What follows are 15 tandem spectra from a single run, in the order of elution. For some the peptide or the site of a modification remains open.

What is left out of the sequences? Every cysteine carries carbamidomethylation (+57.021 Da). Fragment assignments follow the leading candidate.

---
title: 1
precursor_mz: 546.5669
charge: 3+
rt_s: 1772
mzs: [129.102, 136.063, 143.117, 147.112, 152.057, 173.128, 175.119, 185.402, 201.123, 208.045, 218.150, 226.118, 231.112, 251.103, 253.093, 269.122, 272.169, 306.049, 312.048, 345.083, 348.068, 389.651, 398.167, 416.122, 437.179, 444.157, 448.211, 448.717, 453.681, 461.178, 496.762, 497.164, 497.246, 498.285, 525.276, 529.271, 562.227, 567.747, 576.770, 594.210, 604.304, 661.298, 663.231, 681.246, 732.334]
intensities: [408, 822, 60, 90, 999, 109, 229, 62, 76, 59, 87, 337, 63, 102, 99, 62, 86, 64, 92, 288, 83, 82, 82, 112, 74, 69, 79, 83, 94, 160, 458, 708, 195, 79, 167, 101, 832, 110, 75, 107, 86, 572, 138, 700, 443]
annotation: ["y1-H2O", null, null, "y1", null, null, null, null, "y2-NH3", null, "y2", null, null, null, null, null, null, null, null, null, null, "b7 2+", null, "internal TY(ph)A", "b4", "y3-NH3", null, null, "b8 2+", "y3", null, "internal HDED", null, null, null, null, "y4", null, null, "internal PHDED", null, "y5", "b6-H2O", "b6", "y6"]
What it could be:
- SPHDEDPQAVTY(ph)AK 99%
PTMs: phosphorylation on Y12 | Explained intensity: 48% | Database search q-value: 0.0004

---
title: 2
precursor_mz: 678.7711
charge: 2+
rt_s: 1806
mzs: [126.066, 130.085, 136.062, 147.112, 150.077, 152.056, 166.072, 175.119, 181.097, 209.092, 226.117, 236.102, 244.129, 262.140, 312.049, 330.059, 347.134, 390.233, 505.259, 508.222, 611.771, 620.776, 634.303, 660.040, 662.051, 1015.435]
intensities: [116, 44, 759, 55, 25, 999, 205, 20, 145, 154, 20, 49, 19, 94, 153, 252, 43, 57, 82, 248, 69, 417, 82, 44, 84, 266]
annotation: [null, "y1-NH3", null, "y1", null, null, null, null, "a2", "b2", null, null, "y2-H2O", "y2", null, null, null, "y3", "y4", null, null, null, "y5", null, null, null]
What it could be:
- (pyro)-QPSS(ph)PYEDKDK 75%
- (pyro)-QPS(ph)SPYEDKDK 20%

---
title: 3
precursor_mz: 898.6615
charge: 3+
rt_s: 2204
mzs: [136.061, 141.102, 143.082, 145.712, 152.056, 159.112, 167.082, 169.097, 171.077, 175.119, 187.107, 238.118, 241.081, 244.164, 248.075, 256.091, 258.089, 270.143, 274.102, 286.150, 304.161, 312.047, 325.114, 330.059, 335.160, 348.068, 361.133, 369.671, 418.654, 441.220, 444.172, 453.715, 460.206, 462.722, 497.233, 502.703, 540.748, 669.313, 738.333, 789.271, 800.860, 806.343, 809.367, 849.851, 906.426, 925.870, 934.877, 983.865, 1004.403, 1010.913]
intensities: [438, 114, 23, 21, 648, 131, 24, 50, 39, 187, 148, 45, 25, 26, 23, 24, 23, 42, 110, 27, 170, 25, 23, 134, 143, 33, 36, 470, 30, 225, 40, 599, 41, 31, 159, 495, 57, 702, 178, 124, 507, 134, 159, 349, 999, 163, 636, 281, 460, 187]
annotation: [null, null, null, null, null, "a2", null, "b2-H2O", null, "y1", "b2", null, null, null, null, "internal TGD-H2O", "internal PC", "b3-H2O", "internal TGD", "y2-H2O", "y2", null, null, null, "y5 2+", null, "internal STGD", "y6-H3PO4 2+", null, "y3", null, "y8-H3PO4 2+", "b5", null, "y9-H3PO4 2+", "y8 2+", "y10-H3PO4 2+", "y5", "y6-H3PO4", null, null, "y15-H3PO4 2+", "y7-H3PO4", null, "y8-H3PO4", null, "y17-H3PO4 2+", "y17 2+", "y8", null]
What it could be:
- VSTGDTS(ph)PCGTEEDSSPAS(ph)PMHER 90%
- VSTGDT(ph)SPCGTEEDSSPAS(ph)PMHER 10%
PTMs: phosphorylation on S7 and phosphorylation on S19 | Explained intensity: 69%

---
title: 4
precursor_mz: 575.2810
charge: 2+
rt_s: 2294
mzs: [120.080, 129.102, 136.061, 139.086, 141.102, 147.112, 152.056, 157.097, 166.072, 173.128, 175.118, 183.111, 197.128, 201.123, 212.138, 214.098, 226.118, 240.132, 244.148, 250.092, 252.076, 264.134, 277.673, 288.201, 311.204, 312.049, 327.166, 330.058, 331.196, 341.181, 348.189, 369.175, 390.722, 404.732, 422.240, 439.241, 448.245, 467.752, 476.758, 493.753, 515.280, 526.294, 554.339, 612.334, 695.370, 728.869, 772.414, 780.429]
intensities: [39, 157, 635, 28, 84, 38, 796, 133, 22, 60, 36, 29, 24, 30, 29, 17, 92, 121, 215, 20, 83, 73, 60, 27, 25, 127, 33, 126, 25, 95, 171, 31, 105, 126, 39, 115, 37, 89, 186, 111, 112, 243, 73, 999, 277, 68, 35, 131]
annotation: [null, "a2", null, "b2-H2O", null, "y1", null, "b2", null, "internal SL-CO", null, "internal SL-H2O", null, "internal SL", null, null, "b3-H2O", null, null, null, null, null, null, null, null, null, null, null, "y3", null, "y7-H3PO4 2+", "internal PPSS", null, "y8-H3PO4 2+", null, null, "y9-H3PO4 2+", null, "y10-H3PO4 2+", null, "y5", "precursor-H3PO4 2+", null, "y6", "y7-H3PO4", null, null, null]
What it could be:
- VGSLT(ph)PPSSPK 98%
PTMs: phosphorylation on T5 | Explained intensity: 45%

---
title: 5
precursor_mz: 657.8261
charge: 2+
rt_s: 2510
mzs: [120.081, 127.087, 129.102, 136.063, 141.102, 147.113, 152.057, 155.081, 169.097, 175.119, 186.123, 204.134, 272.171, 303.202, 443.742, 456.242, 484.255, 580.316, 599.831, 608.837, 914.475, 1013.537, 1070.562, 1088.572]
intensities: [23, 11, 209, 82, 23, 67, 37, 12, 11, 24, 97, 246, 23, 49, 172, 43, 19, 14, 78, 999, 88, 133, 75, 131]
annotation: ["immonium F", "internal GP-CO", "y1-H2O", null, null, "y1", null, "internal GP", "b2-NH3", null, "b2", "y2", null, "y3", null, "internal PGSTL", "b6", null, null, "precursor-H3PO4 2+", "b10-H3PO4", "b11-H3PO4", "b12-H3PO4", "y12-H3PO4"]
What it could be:
- KGGPGSTLS(ph)FVGK 45%
- KGGPGST(ph)LSFVGK 45%
- KGGPGS(ph)TLSFVGK 10%

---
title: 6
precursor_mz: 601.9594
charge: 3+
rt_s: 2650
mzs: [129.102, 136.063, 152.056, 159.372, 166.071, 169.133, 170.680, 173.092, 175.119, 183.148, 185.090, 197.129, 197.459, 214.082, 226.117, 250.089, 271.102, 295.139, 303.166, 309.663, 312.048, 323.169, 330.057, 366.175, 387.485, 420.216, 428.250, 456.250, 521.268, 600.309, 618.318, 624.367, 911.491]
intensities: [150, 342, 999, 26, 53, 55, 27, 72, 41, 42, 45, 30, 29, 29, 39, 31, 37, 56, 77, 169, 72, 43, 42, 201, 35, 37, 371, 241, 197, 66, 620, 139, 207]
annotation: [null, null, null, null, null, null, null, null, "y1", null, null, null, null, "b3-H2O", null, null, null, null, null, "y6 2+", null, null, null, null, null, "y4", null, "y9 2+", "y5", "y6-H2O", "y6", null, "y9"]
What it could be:
- SSGVVPQS(ph)APPVPTASSR 50%
- S(ph)SGVVPQSAPPVPTASSR 25%
- SS(ph)GVVPQSAPPVPTASSR 20%

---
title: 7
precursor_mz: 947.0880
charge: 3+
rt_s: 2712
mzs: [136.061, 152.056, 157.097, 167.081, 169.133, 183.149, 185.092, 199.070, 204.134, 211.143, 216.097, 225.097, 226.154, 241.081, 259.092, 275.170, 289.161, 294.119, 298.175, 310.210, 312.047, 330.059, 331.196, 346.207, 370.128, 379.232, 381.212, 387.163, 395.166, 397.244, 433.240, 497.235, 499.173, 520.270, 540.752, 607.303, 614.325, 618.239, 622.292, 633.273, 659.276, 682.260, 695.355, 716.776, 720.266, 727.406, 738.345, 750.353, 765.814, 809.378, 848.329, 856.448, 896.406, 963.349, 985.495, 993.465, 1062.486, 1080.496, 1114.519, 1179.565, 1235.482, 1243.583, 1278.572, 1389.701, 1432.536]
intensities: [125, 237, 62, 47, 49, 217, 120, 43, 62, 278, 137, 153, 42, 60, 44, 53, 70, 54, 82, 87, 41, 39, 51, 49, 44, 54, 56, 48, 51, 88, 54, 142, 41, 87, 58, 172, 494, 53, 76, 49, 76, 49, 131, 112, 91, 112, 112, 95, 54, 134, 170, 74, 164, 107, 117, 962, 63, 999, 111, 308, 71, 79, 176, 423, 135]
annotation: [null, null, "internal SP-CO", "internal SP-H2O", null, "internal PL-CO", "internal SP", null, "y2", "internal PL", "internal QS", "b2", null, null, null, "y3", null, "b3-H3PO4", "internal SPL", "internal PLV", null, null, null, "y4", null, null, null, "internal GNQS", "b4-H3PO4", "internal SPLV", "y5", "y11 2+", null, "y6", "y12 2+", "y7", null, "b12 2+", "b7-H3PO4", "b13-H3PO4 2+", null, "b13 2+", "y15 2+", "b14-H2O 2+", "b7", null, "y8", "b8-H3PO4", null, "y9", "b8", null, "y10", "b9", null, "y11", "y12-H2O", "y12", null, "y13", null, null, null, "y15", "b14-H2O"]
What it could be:
- SHS(ph)TGGLQDTGNQSPLVSPSAMSSSAAGK 80%
- SHST(ph)GGLQDTGNQSPLVSPSAMSSSAAGK 15%

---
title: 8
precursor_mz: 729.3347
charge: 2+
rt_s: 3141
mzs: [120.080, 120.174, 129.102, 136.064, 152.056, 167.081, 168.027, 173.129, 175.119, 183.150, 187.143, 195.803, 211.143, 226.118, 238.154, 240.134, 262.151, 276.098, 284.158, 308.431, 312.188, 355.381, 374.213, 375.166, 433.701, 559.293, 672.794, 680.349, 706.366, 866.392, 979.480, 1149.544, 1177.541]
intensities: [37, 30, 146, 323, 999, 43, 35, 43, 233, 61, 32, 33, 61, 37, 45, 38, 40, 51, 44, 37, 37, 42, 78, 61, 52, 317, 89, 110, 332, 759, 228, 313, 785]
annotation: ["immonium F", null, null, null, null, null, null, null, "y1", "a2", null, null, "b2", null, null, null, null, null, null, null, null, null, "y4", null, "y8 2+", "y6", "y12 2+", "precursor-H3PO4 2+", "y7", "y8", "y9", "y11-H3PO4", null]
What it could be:
- IPS(ph)TICFGQGAAR 75%
- IPST(ph)ICFGQGAAR 20%

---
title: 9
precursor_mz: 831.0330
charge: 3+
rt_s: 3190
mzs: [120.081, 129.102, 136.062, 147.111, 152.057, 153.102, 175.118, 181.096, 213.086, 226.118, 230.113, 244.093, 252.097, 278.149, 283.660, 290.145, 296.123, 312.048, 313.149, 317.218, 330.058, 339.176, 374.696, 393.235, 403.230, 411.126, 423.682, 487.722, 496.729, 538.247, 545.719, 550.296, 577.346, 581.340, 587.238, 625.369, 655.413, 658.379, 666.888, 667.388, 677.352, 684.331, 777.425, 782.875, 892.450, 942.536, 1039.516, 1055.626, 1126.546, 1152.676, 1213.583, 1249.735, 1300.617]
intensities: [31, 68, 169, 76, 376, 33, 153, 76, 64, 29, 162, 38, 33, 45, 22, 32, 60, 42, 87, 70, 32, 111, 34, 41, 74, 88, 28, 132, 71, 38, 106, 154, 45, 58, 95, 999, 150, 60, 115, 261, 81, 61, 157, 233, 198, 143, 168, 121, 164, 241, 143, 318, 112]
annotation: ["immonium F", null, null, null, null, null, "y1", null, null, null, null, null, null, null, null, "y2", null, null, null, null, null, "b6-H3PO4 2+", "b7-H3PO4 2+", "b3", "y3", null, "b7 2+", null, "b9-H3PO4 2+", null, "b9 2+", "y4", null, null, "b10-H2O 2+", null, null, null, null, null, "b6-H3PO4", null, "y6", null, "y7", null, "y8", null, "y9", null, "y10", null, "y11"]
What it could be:
- HRVS(ph)SQAEDTSSSFDNLFIDR 50%
- HRVSS(ph)QAEDTSSSFDNLFIDR 45%

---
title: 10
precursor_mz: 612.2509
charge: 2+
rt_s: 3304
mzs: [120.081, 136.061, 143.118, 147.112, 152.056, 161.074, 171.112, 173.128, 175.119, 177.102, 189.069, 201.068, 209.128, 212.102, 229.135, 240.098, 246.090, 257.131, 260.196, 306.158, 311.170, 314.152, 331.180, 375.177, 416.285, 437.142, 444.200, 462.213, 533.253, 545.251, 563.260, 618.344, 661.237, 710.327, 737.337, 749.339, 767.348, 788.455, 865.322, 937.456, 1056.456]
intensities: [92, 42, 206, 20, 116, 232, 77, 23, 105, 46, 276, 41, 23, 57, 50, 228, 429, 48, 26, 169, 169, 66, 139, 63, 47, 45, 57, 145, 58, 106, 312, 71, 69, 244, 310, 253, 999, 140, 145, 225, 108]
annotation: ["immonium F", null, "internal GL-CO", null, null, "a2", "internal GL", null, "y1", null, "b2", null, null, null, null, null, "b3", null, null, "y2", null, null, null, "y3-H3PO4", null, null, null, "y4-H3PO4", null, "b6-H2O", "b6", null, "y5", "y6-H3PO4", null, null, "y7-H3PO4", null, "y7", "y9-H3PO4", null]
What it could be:
- GMGLGFTSS(ph)MR 90%
- GMGLGFTS(ph)SMR 5%
PTMs: phosphorylation on S9 | Explained intensity: 64%

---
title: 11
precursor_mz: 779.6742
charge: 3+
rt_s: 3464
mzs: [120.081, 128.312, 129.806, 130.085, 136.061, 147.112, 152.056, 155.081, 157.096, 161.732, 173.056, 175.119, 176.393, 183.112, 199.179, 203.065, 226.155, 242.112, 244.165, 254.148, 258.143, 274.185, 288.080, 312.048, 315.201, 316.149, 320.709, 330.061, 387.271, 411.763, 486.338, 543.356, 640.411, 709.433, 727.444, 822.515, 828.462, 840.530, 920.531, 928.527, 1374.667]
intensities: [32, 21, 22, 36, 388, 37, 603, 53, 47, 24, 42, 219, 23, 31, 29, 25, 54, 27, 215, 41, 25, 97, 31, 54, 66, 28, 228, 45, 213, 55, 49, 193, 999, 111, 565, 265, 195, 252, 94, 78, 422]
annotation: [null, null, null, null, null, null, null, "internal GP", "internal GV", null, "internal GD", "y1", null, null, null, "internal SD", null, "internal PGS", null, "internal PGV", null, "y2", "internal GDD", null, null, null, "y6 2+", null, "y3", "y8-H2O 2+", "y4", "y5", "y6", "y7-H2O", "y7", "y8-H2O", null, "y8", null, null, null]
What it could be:
- S(ph)PSDEGPGSMGDDGQLSPGVLVR 70%
- SPSDEGPGS(ph)MGDDGQLSPGVLVR 10%
- SPS(ph)DEGPGSMGDDGQLSPGVLVR 10%

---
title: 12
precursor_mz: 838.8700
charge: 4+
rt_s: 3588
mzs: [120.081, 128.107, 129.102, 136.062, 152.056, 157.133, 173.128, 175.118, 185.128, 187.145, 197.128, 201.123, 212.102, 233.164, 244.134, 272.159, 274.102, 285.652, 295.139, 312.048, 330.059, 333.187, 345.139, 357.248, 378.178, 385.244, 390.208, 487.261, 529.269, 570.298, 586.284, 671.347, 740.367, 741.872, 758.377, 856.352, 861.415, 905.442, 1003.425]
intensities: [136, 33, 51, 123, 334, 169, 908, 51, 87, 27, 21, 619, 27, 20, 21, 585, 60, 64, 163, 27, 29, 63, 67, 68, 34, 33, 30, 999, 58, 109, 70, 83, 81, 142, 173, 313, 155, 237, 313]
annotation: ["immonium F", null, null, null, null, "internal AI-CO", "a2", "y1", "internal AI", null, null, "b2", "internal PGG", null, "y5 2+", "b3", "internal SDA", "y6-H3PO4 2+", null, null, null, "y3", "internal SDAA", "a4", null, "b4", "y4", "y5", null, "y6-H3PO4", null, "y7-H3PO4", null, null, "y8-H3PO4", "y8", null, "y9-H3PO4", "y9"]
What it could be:
- TVAISDAAQLPHDYCTT(ph)PGGTLFSTT(ph)PGGTR 45%
- TVAIS(ph)DAAQLPHDYCTTPGGTLFSTT(ph)PGGTR 20%
- TVAISDAAQLPHDYCT(ph)TPGGTLFSTT(ph)PGGTR 10%
- TVAISDAAQLPHDY(ph)CTTPGGTLFSTT(ph)PGGTR 10%

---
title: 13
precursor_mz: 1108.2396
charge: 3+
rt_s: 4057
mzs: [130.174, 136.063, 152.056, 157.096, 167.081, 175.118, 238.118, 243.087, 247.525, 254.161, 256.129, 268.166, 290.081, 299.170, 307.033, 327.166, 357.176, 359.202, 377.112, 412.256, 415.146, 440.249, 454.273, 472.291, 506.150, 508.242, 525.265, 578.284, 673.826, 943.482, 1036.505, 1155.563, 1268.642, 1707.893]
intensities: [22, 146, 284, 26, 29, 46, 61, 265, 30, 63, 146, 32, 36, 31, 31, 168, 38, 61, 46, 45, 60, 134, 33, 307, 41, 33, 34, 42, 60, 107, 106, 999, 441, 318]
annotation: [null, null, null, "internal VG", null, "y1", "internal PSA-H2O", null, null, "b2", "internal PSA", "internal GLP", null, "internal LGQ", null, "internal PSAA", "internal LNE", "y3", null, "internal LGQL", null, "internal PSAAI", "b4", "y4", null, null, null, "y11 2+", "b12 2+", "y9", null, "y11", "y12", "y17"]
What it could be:
- RPLSAS(ph)LGQLNEVGLPSAAILPDEGAVDLPSR 70%
- RPLS(ph)ASLGQLNEVGLPSAAILPDEGAVDLPSR 20%

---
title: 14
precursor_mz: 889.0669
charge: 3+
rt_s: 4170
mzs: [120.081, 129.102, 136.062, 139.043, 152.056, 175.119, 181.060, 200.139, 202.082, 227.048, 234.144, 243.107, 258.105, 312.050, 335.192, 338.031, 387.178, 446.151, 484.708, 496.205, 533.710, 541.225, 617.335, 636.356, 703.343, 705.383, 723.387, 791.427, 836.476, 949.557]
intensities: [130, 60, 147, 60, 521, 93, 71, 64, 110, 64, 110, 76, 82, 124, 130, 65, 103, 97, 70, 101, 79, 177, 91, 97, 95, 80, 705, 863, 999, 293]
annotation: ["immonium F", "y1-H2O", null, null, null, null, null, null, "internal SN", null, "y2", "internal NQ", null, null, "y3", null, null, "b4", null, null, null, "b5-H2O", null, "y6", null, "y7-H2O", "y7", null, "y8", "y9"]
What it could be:
- EDSNILS(ph)FDSDGNQNILSSTLTSK 45%
- EDSNILSFDS(ph)DGNQNILSSTLTSK 30%
- EDS(ph)NILSFDSDGNQNILSSTLTSK 15%

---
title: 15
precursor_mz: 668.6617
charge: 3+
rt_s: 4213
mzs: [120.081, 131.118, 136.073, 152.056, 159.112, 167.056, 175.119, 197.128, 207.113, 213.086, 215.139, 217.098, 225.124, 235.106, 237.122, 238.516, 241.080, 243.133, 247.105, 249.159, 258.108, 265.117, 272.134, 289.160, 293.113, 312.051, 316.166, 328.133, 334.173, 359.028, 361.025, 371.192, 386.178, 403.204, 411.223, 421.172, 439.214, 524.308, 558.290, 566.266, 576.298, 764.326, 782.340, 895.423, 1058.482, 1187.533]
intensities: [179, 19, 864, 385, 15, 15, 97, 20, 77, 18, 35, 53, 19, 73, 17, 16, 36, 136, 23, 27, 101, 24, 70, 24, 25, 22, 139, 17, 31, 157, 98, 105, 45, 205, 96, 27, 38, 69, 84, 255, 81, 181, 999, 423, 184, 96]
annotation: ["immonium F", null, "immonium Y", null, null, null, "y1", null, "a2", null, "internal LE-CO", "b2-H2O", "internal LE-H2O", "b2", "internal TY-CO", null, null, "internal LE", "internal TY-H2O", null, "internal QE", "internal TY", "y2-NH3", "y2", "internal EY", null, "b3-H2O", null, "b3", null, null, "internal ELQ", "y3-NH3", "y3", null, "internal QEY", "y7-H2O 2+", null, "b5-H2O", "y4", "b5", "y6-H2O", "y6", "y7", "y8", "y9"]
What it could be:
- FSVLELQEYLDTYNNR 99%
PTMs: none | Explained intensity: 82% | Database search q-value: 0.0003

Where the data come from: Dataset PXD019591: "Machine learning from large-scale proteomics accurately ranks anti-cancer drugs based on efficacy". Derived from Homo sapiens. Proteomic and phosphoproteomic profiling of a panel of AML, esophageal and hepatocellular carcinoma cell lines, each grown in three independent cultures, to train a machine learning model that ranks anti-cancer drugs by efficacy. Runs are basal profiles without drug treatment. Recorded for this sample: material: cancer cell line. Digestion protease: trypsin. The data come from Q Exactive Plus.